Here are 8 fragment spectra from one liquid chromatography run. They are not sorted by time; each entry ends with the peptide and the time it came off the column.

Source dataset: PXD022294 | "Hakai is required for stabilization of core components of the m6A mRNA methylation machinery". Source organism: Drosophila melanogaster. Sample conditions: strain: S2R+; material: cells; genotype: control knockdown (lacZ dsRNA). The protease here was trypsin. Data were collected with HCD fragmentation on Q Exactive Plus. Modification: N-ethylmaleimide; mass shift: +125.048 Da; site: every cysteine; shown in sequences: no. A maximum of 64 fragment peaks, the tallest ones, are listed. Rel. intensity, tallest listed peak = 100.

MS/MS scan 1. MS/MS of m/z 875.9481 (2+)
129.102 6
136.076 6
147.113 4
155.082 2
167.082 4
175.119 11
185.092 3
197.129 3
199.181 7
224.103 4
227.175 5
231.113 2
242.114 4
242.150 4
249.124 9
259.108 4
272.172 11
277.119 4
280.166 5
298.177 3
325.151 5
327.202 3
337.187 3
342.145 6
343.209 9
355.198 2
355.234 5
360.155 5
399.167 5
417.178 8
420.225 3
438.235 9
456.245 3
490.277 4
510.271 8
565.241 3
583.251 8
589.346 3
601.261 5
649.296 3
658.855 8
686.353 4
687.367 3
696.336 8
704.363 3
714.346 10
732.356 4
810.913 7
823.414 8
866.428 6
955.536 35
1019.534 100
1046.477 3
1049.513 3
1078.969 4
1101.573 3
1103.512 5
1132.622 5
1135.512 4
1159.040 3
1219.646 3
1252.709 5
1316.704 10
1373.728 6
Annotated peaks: 175.12 y1; 272.17 y2; 343.21 y3; 490.28 y4; 589.35 y5; 823.41 y7; 1019.53 y9; 510.27 y9++; 1132.62 y10; 1219.65 y11; 1316.70 y12; 658.86 y12++; 1373.73 y13; 687.37 y13++; 277.12 b2; 732.36 b7; 955.54 y9-CH4SO; 1252.71 y12-CH4SO; 259.11 b2-H2O; 360.16 b3-H2O; 417.18 b4-H2O; 601.26 b6-H2O; 714.35 b7-H2O; 249.12 a2; 704.36 a7; 155.08 int GP; 167.08 int PS-H2O; 185.09 int PS; 197.13 int PV; 224.10 int GPS-H2O; 242.11 int GPS; 280.17 int PSL-H2O; 298.18 int PSL; 355.20 int GPSL
Call: EFTGPSLPVSM(+15.99)VFAPR
Est. probability: 99%
Not ruled out: none close
tR = 185.8 min

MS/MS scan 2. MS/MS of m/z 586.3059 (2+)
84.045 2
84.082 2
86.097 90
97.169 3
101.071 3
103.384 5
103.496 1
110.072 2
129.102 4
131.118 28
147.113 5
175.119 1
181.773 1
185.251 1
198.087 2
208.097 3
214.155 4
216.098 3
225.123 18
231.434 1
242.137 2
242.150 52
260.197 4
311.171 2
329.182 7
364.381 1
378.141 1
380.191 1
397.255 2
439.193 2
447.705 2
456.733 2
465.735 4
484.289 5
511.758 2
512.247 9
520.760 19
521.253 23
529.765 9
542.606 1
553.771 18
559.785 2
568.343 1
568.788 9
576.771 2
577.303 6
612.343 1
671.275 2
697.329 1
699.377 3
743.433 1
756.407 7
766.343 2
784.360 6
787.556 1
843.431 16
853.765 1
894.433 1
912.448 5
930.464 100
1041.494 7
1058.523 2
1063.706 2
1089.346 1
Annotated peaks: 147.11 y1; 260.20 y2; 397.26 y3; 484.29 y4; 612.34 y5; 699.38 y6; 756.41 y7; 843.43 y8; 930.46 y9; 465.74 y9++; 1058.52 y10; 529.77 y10++; 242.15 b2; 329.18 b3; 129.10 y1-H2O; 912.45 y9-H2O; 456.73 y9-H2O++; 1041.49 y10-NH3; 520.76 y10-H2O++; 521.25 y10-NH3++; 225.12 b2-NH3; 311.17 b3-H2O; 447.71 b9-H2O++; 214.16 a2; 577.30 precursor-H2O++; 198.09 int QS-H2O; 216.10 int QS; 84.05 Imm-Q-NH3; 84.08 Imm-K-NH3; 86.10 Imm-L/I; 101.07 Imm-Q; 110.07 Imm-H
Call: IQSSGSQSHLK
Est. probability: 99%
Not ruled out: none close
tR = 14.9 min

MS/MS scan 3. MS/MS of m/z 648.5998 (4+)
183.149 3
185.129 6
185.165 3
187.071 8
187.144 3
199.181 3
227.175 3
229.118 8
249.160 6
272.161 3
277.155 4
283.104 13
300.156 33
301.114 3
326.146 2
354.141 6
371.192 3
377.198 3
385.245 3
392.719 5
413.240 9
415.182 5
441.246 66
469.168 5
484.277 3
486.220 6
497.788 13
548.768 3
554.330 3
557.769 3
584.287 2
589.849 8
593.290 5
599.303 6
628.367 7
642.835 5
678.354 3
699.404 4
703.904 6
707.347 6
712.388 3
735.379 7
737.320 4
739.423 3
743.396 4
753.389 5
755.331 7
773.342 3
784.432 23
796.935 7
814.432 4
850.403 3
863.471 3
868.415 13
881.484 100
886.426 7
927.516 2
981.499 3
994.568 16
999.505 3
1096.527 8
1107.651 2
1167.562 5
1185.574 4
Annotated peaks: 784.43 y7; 392.72 y7++; 881.48 y8; 441.25 y8++; 994.57 y9; 497.79 y9++; 1107.65 y10; 554.33 y10++; 589.85 y11++; 703.90 y13++; 739.42 y14++; 796.94 y15++; 187.07 b2; 301.11 b3; 773.34 b8; 886.43 b9; 999.51 b10; 557.77 b11++; 1185.57 b12; 593.29 b12++; 707.35 b14++; 863.47 y8-H2O; 283.10 b3-H2O; 354.14 b4-H2O; 469.17 b5-H2O; 755.33 b8-H2O; 868.42 b9-H2O; 981.50 b10-H2O; 1096.53 b11-H2O; 548.77 b11-H2O++; 1167.56 b12-H2O; 584.29 b12-H2O++; 185.13 int AL; 199.18 int LI-CO; 227.18 int LI; 229.12 int ID; 300.16 int IDA; 371.19 int ALDA; 413.24 int LIDA; 415.18 int DALD
Call: EGNADGKTLIDALDAILPPARPTDK
Est. probability: 99%
Not ruled out: none close
tR = 211.6 min

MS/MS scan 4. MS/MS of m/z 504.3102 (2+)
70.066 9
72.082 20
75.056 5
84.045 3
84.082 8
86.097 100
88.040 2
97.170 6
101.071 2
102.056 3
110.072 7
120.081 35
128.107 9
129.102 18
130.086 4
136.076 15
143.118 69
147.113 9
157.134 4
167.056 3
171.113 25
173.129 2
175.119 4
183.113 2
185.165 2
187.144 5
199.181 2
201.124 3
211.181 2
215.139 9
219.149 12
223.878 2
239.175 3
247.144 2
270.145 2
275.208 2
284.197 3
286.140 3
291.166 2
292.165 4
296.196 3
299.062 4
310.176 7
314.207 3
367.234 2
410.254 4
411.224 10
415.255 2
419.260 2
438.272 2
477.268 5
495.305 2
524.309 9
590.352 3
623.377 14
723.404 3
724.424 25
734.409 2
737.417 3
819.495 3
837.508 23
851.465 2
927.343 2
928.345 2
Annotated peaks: 147.11 y1; 310.18 y2; 411.22 y3; 524.31 y4; 623.38 y5; 724.42 y6; 837.51 y7; 419.26 y7++; 171.11 b2; 284.20 b3; 129.10 y1-H2O; 130.09 y1-NH3; 292.17 y2-H2O; 819.50 y7-H2O; 410.25 y7-H2O++; 367.23 b4-H2O; 143.12 a2; 495.31 precursor-H2O++; 173.13 int TV-CO; 183.11 int TV-H2O; 187.14 int LT-CO; 201.12 int TV; 215.14 int LT; 296.20 int LTV-H2O; 314.21 int LTV; 415.26 int TVLT; 477.27 int VLTY; 72.08 Imm-V; 84.08 Imm-K-NH3; 86.10 Imm-L/I; 136.08 Imm-Y
Call: GILTVLTYK
Est. probability: 99%
Not ruled out: none close
tR = 153.5 min

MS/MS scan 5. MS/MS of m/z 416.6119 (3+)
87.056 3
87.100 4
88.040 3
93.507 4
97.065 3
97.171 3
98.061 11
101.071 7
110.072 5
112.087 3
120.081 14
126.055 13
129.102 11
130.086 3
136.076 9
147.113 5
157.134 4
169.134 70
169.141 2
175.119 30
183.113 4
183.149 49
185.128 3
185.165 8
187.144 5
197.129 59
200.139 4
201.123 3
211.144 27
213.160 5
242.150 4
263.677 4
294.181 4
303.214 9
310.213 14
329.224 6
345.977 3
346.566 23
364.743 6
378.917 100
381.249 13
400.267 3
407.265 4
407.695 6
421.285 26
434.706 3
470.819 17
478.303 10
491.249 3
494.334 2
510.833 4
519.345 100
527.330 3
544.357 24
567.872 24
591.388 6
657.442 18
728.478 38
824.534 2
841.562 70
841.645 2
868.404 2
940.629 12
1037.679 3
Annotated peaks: 175.12 y1; 303.21 y2; 544.36 y4; 657.44 y5; 329.22 y5++; 728.48 y6; 364.74 y6++; 841.56 y7; 421.29 y7++; 940.63 y8; 470.82 y8++; 1037.68 y9; 519.35 y9++; 346.57 y9+++; 567.87 y10++; 378.92 y10+++; 211.14 b2; 407.27 b4; 591.39 b6; 200.14 y3-NH3++; 527.33 y4-NH3; 824.53 y7-NH3; 510.83 y9-NH3++; 183.15 a2; 157.13 int LA-CO; 169.13 int PV-CO; 185.13 int LA; 185.17 int VL-CO; 197.13 int PV; 213.16 int VL; 242.15 int IQ; 294.18 int PPV; 310.21 int PVL; 381.25 int PVLA; 478.30 int PPVLA; 494.33 int PVLAI; 101.07 Imm-Q; 112.09 Imm-R-NH3
Call: LPPVLAIQLKR
Est. probability: 99%
Not ruled out: none close
tR = 141.5 min

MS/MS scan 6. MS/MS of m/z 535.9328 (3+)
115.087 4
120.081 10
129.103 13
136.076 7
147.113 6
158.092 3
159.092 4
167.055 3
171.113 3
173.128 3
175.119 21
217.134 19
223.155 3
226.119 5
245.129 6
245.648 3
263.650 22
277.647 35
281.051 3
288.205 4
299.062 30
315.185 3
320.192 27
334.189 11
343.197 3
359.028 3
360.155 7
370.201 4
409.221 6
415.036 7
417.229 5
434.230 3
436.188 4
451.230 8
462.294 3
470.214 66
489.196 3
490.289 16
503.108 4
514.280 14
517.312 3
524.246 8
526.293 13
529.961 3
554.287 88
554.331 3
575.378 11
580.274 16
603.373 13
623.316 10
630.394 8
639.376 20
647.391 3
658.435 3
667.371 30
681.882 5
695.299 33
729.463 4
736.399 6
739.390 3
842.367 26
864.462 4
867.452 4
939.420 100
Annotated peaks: 175.12 y1; 451.23 y3; 226.12 y3++; 580.27 y4; 695.30 y5; 842.37 y6; 939.42 y7; 470.21 y7++; 417.23 b3; 554.29 b4; 277.65 b4++; 667.37 b5; 334.19 b5++; 158.09 y1-NH3; 490.29 b4-CH4SO; 603.37 b5-CH4SO; 526.29 a4; 639.38 a5; 217.13 int PF-CO; 245.13 int PF; 360.16 int PFD; 489.20 int PFDE; 120.08 Imm-F
Call: RLM(+15.99)HIPFDEFER
Est. probability: 99%
Not ruled out: none close
Probable second peptide in the scan: M(+15.99)RPLPQQLVDYAR (3+), giving 409.22 y3; 514.28 b4; 524.25 y4; 623.32 y5; 736.40 y6; 739.39 b6; 864.46 y7; 867.45 b7
tR = 118.8 min

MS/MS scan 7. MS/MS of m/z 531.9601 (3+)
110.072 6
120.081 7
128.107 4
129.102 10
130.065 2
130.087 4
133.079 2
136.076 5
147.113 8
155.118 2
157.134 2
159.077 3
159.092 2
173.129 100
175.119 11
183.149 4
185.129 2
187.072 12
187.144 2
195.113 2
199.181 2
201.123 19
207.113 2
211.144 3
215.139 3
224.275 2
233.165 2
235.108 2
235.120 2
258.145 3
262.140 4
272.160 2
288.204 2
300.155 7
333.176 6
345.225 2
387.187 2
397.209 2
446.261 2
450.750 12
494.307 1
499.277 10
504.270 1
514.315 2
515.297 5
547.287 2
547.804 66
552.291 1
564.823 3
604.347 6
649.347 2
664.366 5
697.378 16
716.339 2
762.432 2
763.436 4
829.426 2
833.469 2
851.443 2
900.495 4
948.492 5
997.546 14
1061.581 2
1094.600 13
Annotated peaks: 147.11 y1; 262.14 y2; 333.18 y3; 446.26 y4; 664.37 y6; 763.44 y7; 900.50 y8; 450.75 y8++; 997.55 y9; 499.28 y9++; 1094.60 y10; 547.80 y10++; 604.35 y11++; 697.38 y13++; 201.12 b2; 258.15 b3; 387.19 b4; 129.10 y1-H2O; 130.09 y1-NH3; 173.13 a2; 157.13 int AI-CO; 159.08 int GE-CO; 183.15 int LP-CO; 185.13 int AI; 187.07 int GE; 195.11 int PP; 211.14 int LP; 235.12 int PH; 300.16 int LGE; 397.21 int GELP; 552.29 int PHVFA; 649.35 int PPHVFA; 110.07 Imm-H; 120.08 Imm-F
Call: SLGELPPHVFAIADK
Est. probability: 99%
Not ruled out: none close
tR = 154.2 min

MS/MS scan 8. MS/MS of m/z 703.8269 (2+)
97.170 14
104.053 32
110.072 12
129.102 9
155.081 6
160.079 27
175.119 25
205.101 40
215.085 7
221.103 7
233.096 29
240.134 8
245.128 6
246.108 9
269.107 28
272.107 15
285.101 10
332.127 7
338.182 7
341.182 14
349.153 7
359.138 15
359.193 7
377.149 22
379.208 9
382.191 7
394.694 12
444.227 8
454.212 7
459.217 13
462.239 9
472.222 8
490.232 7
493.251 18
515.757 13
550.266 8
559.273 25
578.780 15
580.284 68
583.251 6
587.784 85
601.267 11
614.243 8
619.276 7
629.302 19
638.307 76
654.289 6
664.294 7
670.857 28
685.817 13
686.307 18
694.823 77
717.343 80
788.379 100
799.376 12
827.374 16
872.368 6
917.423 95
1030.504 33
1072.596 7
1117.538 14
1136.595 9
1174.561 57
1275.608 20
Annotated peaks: 175.12 y1; 379.21 y3; 493.25 y4; 580.28 y5; 717.34 y6; 788.38 y7; 394.69 y7++; 917.42 y8; 459.22 y8++; 1030.50 y9; 515.76 y9++; 1117.54 y10; 559.27 y10++; 1174.56 y11; 587.78 y11++; 1275.61 y12; 638.31 y12++; 233.10 b2; 377.15 b4; 490.23 b5; 619.28 b6; 827.37 b8; 550.27 y10-H2O++; 578.78 y11-H2O++; 629.30 y12-H2O++; 215.09 b2-H2O; 272.11 b3-H2O; 359.14 b4-H2O; 472.22 b5-H2O; 601.27 b6-H2O; 205.10 a2; 349.15 a4; 462.24 a5; 799.38 a8; 694.82 precursor-H2O++; 246.11 int TGS; 359.19 int TGSL; 104.05 Imm-M; 110.07 Imm-H
Call: MTGSLEAHSNGFR
Est. probability: 99%
Not ruled out: none close
tR = 65.3 min